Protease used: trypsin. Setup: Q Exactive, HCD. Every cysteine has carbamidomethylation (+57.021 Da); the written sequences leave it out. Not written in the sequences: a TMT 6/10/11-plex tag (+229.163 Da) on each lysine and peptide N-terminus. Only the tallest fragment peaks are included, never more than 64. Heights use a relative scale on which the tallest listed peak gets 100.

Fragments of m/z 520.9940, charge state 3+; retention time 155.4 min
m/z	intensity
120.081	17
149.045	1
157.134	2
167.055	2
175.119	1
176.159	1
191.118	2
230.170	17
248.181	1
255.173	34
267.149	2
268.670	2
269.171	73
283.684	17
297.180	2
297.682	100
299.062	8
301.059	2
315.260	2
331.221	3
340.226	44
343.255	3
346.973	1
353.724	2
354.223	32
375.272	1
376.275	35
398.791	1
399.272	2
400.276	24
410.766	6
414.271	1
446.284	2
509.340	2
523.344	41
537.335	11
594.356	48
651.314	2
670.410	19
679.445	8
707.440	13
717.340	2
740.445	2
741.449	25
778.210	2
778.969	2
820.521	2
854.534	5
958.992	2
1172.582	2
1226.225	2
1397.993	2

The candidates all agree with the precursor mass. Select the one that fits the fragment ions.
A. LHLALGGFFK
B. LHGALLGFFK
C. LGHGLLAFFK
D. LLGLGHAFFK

The answer is C. Number of matched b and y ions: 5 for A, 7 for B, 16 for C and 8 for D.

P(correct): 99%
Peak annotations:
- 120.08: imm. F
- 230.17: cleaved tag
- 269.17: b3++
- 297.68: b4++
- 315.26: a1
- 343.26: b1
- 354.22: b5++
- 376.28: y1
- 400.28: b2
- 410.77: b6++
- 446.28: b7++
- 509.34: a3
- 523.34: y2
- 537.34: b3
- 594.36: b4
- 670.41: y3
- 679.45: a5
- 707.44: b5
- 741.45: y4
- 820.52: b6
- 854.53: y5